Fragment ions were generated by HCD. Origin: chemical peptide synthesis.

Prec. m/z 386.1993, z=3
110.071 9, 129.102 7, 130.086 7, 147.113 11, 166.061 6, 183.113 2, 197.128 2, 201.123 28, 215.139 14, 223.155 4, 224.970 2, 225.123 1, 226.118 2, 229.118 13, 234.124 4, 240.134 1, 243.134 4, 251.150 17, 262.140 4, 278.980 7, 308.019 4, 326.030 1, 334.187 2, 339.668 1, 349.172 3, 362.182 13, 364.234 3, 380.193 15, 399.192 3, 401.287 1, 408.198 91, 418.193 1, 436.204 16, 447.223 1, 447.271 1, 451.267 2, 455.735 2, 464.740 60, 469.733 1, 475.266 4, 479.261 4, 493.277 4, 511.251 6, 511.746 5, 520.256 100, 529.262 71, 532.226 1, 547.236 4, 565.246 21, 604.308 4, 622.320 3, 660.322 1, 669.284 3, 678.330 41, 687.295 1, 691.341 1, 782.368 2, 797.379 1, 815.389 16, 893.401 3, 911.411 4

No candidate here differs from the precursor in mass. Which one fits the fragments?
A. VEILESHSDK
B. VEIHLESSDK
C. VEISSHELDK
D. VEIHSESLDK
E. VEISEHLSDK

B fits best.

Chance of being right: 0.99
Annotation: 520.256 y9-H2O^2; 408.198 y7^2; 529.262 y9^2; 464.740 y8^2; 678.330 y6; 201.123 a2; 565.246 y5; 251.150 int. IH; 436.204 y4; 815.389 y7; 380.193 prec-H2O^3; 215.139 int. EI-CO; 229.118 b2; 147.113 y1; 110.071 Imm-H; 129.102 y1-H2O; 130.086 y1-NH3; 493.277 int. EIHL; 547.236 y5-H2O; 223.155 int. IH-CO; 262.140 y2; 479.261 b4; 243.134 int. EI; 349.172 y3; 364.234 int. IHL; 399.192 y7-H2O^2; 455.735 y8-H2O^2; 451.267 a4; 660.322 y6-H2O; 339.668 y6^2; 240.134 b4^2; 225.123 int. EI-H2O; 797.379 y7-H2O; 418.193 y4-H2O